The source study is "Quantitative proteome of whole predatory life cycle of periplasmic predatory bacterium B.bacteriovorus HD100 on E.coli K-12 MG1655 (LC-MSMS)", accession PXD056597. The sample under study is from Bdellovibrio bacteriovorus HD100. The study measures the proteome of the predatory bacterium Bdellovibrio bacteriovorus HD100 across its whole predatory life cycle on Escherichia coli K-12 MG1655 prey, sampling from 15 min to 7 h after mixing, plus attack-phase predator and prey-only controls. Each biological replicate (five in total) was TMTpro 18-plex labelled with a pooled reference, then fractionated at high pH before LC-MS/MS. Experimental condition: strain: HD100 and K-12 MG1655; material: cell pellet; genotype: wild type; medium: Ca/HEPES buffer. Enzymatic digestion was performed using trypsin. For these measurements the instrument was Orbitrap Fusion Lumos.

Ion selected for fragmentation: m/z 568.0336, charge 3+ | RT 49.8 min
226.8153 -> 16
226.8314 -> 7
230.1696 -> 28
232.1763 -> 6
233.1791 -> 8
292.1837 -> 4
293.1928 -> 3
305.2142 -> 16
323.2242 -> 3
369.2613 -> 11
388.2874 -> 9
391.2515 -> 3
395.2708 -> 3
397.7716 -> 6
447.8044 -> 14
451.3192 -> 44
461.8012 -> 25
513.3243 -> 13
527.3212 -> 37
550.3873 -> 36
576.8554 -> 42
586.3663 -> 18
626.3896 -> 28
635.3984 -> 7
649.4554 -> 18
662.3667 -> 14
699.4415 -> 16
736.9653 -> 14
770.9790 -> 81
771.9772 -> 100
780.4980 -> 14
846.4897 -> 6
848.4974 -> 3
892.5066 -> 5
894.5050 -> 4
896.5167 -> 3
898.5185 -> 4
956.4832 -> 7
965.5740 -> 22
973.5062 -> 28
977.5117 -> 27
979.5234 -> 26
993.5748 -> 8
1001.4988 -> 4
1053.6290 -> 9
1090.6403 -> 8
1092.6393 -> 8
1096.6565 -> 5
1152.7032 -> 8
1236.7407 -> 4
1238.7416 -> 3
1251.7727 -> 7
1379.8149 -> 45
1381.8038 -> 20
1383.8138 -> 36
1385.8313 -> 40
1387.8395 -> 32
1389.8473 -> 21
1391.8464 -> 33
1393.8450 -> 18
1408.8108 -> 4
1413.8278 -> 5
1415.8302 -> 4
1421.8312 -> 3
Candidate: [TMTpro]-K[TMTpro]GQMVVK[TMTpro] (0.99)
Modified residues: a TMTpro tag on the N-terminus, a TMTpro tag on K1 and a TMTpro tag on K7; Precursor mass error: -0.2 ppm; Matched intensity: 29%; Cleavages seen: 6 of 6; Taxon: Bdellovibrio bacteriovorus; Order not shown by the fragments: none
Ions assigned:
305.2142 tag ion
369.2613 b1^2
397.7716 b2^2
451.3192 y1
461.8012 b3^2
527.3212 b4^2
550.3873 y2
576.8554 b5^2
626.3896 b6^2
649.4554 y3
780.4980 y4
965.5740 y6
1053.6290 b4
1152.7032 b5
1251.7727 b6